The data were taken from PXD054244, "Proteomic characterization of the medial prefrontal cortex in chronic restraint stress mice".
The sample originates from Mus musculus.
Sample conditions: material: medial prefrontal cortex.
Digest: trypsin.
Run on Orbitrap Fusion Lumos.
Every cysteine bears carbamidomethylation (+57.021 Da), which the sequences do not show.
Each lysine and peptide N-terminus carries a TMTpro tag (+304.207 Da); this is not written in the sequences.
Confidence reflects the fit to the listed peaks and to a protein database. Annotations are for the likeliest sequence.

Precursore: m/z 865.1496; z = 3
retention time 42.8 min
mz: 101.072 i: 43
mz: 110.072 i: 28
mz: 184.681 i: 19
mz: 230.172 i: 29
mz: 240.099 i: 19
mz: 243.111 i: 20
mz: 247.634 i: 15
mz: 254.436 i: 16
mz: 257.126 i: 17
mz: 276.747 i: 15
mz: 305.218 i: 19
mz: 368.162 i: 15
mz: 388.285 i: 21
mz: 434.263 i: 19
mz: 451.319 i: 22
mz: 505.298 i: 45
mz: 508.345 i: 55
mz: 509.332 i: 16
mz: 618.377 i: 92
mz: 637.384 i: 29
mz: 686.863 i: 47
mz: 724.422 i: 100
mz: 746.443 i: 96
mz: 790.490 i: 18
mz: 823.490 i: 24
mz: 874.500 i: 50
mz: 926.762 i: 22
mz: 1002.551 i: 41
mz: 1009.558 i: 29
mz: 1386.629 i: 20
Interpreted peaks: 451.319 = y1 +K, 508.345 = y2 +G, 637.384 = y3 +E, 724.422 = y4 +S, 823.490 = y5 +V, 1009.558 = y6 +W, 434.263 = b1 +E, 505.298 = b2 +A, 618.377 = b3 +I, 746.443 = b4 +Q, 874.500 = b5 +Q, 1002.551 = b6 +Q, 243.111 = internal QN, 257.126 = internal QQ, 101.072 = Imm-Q, 305.218 = tag ion
Putative IDs: {"EAIQQQQNQLVWVSEGK": "confident"}
Theoretical neutral mass: 2592.4157 Da; Precursor error: +4.3 ppm; Share of listed intensity explained: 70%; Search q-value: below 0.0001; Source protein: Tight junction protein 1 (Tjp1, P39447); Protein positions: 788-804; Observed mass: 2592.427 Da; Residues whose order the peaks leave open: Q7-V11